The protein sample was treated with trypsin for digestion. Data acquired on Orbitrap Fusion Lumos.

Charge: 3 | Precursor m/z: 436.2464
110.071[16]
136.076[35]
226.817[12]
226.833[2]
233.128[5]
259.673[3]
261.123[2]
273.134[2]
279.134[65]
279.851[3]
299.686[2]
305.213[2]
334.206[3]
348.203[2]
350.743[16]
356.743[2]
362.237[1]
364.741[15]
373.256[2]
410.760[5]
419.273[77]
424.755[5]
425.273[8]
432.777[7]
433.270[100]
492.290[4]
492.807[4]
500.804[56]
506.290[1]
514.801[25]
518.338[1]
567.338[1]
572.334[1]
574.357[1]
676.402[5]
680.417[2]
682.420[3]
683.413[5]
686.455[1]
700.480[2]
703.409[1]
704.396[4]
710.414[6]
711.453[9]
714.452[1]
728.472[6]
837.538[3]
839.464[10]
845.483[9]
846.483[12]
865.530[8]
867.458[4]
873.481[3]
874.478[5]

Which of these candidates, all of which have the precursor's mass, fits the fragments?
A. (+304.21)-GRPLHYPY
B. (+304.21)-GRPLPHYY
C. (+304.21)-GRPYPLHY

Candidate A. Matched ions (b and y): 9 for A, 5 for B and 3 for C.

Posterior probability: 90%
Matched peaks: 110.071 imm. H, 136.076 imm. Y, 259.673 b2++, 261.123 y2-H2O, 279.134 y2, 299.686 b3-NH3++, 305.213 tag ion, 348.203 internal PLH, 362.237 b1, 364.741 b4++, 424.755 b5-NH3++, 433.270 b5++, 506.290 b6-NH3++, 514.801 b6++, 518.338 b2, 700.480 a4, 711.453 b4-NH3, 728.472 b4, 837.538 a5, 865.530 b5